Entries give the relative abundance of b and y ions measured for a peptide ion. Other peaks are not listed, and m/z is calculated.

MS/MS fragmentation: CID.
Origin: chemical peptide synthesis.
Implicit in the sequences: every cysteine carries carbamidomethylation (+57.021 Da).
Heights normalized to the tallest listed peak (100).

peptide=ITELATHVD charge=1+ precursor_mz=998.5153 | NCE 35
(370.172 | 6) [y3]
(471.220 | 8) [y4]
(542.257 | 6) [y5]
(655.341 | 7) [y6]
(766.409 | 38) [b7]
(784.384 | 6) [y7]
(865.478 | 100) [b8]

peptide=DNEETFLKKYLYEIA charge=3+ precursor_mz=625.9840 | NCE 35
(203.139 | 3) [y2]
(230.077 | 2) [b2]
(495.245 | 2) [y4]
(553.280 | 5) [b9 2+]
(589.210 | 5) [b5]
(608.329 | 9) [y5]
(691.354 | 7) [b11 2+]
(694.895 | 2) [y11 2+]
(736.278 | 2) [b6]
(759.416 | 9) [y12 2+]
(772.885 | 2) [b12 2+]
(823.937 | 29) [y13 2+]
(837.406 | 79) [b13 2+]
(849.362 | 1) [b7]
(880.959 | 4) [y14 2+]
(893.949 | 100) [b14 2+]

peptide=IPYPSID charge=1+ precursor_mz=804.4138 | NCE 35
(247.129 | 3) [y2]
(334.161 | 2) [y3]
(374.207 | 10) [b3]
(431.214 | 100) [y4]
(471.260 | 2) [b4]
(558.292 | 16) [b5]
(594.277 | 45) [y5]
(671.376 | 38) [b6]
(691.330 | 30) [y6]

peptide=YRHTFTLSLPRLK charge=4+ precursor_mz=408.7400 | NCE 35
(130.602 | 3) [y2 2+]
(147.113 | 3) [y1]
(186.764 | 8) [b4 3+]
(229.119 | 5) [b3 2+]
(257.179 | 41) [y4 2+]
(260.197 | 3) [y2]
(279.643 | 13) [b4 2+]
(309.871 | 4) [y8 3+]
(313.721 | 5) [y5 2+]
(320.172 | 5) [b2]
(336.175 | 7) [b8 3+]
(353.177 | 15) [b5 2+]
(357.237 | 13) [y6 2+]
(358.894 | 5) [y9 3+]
(373.870 | 4) [b9 3+]
(392.576 | 19) [y10 3+]
(413.779 | 4) [y7 2+]
(416.298 | 4) [y3]
(438.263 | 8) [y11 3+]
(457.231 | 20) [b3]
(458.254 | 17) [b11 3+]
(460.243 | 19) [b7 2+]
(464.303 | 91) [y8 2+]
(490.296 | 15) [y12 3+]
(495.949 | 65) [b12 3+]
(503.759 | 45) [b8 2+]
(513.351 | 100) [y4]
(537.837 | 25) [y9 2+]
(558.278 | 7) [b4]
(560.301 | 3) [b9 2+]
(588.361 | 5) [y10 2+]
(626.435 | 5) [y5]
(686.878 | 1) [b11 2+]
(705.347 | 3) [b5]
(713.467 | 15) [y6]
(806.394 | 1) [b6]
(826.551 | 1) [y7]

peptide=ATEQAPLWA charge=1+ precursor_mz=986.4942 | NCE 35
(486.271 | 45) [y4]
(501.230 | 5) [b5]
(557.308 | 7) [y5]
(685.367 | 2) [y6]
(711.367 | 16) [b7]
(814.409 | 1) [y7]
(897.446 | 100) [b8]

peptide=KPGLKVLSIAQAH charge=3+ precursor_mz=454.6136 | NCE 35
(156.077 | 12) [y1]
(213.608 | 3) [y4 2+]
(226.155 | 4) [b2]
(227.114 | 8) [y2]
(270.150 | 3) [y5 2+]
(312.216 | 3) [b6 2+]
(313.666 | 2) [y6 2+]
(355.172 | 27) [y3]
(368.758 | 16) [b7 2+]
(370.208 | 7) [y7 2+]
(396.261 | 16) [b4]
(412.274 | 27) [b8 2+]
(419.743 | 6) [y8 2+]
(426.210 | 49) [y4]
(468.816 | 9) [b9 2+]
(483.790 | 2) [y9 2+]
(504.334 | 7) [b10 2+]
(524.355 | 12) [b5]
(539.294 | 23) [y5]
(540.332 | 10) [y10 2+]
(568.364 | 8) [b11 2+]
(568.843 | 24) [y11 2+]
(603.882 | 11) [b12 2+]
(617.369 | 100) [y12 2+]
(623.424 | 8) [b6]
(626.326 | 40) [y6]
(736.508 | 6) [b7]
(739.410 | 10) [y7]
(823.540 | 2) [b8]
(838.478 | 4) [y8]
(1007.661 | 2) [b10]
(1079.657 | 3) [y10]

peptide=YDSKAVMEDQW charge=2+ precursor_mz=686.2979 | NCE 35
(205.097 | 8) [y1]
(279.098 | 7) [b2]
(333.156 | 11) [y2]
(366.130 | 3) [b3]
(448.183 | 25) [y3]
(462.710 | 1) [b8 2+]
(494.225 | 6) [b4]
(520.224 | 6) [b9 2+]
(547.253 | 9) [y9 2+]
(565.262 | 14) [b5]
(577.225 | 36) [y4]
(584.253 | 43) [b10 2+]
(604.766 | 2) [y10 2+]
(664.330 | 100) [b6]
(708.266 | 92) [y5]
(795.371 | 81) [b7]
(807.334 | 15) [y6]
(878.371 | 13) [y7]
(924.413 | 78) [b8]
(1006.466 | 4) [y8]
(1039.440 | 36) [b9]
(1093.498 | 18) [y9]
(1167.499 | 79) [b10]
(1208.525 | 2) [y10]

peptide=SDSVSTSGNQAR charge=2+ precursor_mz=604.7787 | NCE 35
(175.119 | 5) [y1]
(203.066 | 4) [b2]
(246.156 | 12) [y2]
(290.098 | 8) [b3]
(374.215 | 8) [y3]
(389.167 | 15) [b4]
(410.699 | 5) [y8 2+]
(460.233 | 6) [y9 2+]
(476.199 | 19) [b5]
(488.258 | 9) [y4]
(503.749 | 23) [y10 2+]
(545.279 | 52) [y5]
(561.263 | 8) [y11 2+]
(577.246 | 19) [b6]
(632.311 | 55) [y6]
(664.278 | 16) [b7]
(721.300 | 5) [b8]
(733.359 | 40) [y7]
(820.391 | 100) [y8]
(835.343 | 4) [b9]
(919.459 | 8) [y9]
(963.401 | 6) [b10]
(1006.491 | 7) [y10]
(1034.438 | 10) [b11]

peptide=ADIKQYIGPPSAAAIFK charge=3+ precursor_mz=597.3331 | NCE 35
(294.181 | 3) [y2]
(360.190 | 1) [b6 2+]
(402.734 | 15) [y8 2+]
(407.265 | 1) [y3]
(416.732 | 8) [b7 2+]
(445.243 | 9) [b8 2+]
(451.261 | 100) [y9 2+]
(478.302 | 1) [y4]
(479.771 | 73) [y10 2+]
(493.769 | 14) [b9 2+]
(536.313 | 4) [y11 2+]
(542.295 | 2) [b10 2+]
(549.340 | 3) [y5]
(585.811 | 3) [b11 2+]
(620.377 | 3) [y6]
(621.330 | 2) [b12 2+]
(681.874 | 3) [y13 2+]
(692.367 | 2) [b14 2+]
(707.409 | 3) [y7]
(719.372 | 14) [b6]
(745.922 | 7) [y14 2+]
(748.909 | 4) [b15 2+]
(802.464 | 6) [y15 2+]
(804.461 | 42) [y8]
(832.456 | 38) [b7]
(889.478 | 41) [b8]
(901.514 | 12) [y9]
(958.536 | 21) [y10]

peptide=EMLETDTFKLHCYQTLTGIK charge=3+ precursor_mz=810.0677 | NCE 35
(261.090 | 3) [b2]
(317.218 | 2) [y3]
(374.174 | 2) [b3]
(418.266 | 4) [y4]
(503.217 | 2) [b4]
(531.350 | 2) [y5]
(542.279 | 4) [y9 2+]
(548.255 | 3) [b9 2+]
(604.265 | 1) [b5]
(604.797 | 2) [b10 2+]
(610.808 | 13) [y10 2+]
(632.398 | 6) [y6]
(667.350 | 9) [y11 2+]
(673.326 | 8) [b11 2+]
(719.292 | 3) [b6]
(731.398 | 15) [y12 2+]
(753.342 | 6) [b12 2+]
(760.456 | 8) [y7]
(834.873 | 3) [b13 2+]
(855.456 | 35) [y14 2+]
(898.903 | 1) [b14 2+]
(912.969 | 40) [y15 2+]
(923.520 | 13) [y8]
(949.427 | 3) [b15 2+]
(963.493 | 100) [y16 2+]
(967.408 | 3) [b8]
(1028.014 | 64) [y17 2+]
(1056.492 | 2) [b17 2+]
(1083.550 | 19) [y9]
(1084.556 | 73) [y18 2+]
(1095.503 | 1) [b9]
(1141.545 | 4) [b19 2+]
(1150.077 | 2) [y19 2+]
(1208.587 | 2) [b10]
(1220.609 | 4) [y10]
(1333.693 | 3) [y11]
(1345.646 | 1) [b11]

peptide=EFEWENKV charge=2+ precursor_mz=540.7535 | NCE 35
(246.181 | 25) [y2]
(277.118 | 10) [b2]
(338.177 | 6) [y5 2+]
(360.224 | 77) [y3]
(402.698 | 12) [y6 2+]
(406.161 | 12) [b3]
(476.232 | 8) [y7 2+]
(482.214 | 62) [b7 2+]
(489.267 | 100) [y4]
(592.240 | 4) [b4]
(675.346 | 90) [y5]
(721.283 | 8) [b5]
(804.389 | 35) [y6]
(835.326 | 8) [b6]
(963.421 | 17) [b7]

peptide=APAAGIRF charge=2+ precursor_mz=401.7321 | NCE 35
(166.086 | 3) [y1]
(169.097 | 15) [b2]
(240.134 | 13) [b3]
(311.171 | 13) [b4]
(317.687 | 4) [y6 2+]
(319.193 | 9) [b7 2+]
(322.187 | 4) [y2]
(366.214 | 100) [y7 2+]
(368.193 | 2) [b5]
(435.271 | 4) [y3]
(481.277 | 2) [b6]
(492.293 | 34) [y4]
(563.330 | 23) [y5]
(634.367 | 40) [y6]
(637.378 | 3) [b7]
(731.420 | 2) [y7]

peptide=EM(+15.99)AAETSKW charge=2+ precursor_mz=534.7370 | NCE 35
(205.097 | 34) [y1]
(277.085 | 7) [b2]
(333.192 | 13) [y2]
(348.122 | 3) [b3]
(396.698 | 2) [y7 2+]
(419.159 | 4) [b4]
(420.224 | 34) [y3]
(432.692 | 3) [b8 2+]
(470.216 | 2) [y8 2+]
(521.272 | 100) [y4]
(548.202 | 3) [b5]
(649.250 | 3) [b6]
(650.314 | 58) [y5]
(721.352 | 25) [y6]
(736.282 | 4) [b7]
(792.389 | 31) [y7]
(864.377 | 15) [b8]

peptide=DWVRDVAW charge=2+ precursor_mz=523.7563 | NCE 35
(205.097 | 42) [y1]
(276.134 | 24) [y2]
(302.114 | 14) [b2]
(401.182 | 5) [b3]
(421.711 | 7) [b7 2+]
(466.243 | 2) [y7 2+]
(490.230 | 3) [y4]
(557.283 | 4) [b4]
(646.331 | 12) [y5]
(672.310 | 2) [b5]
(745.399 | 23) [y6]
(771.378 | 37) [b6]
(842.416 | 100) [b7]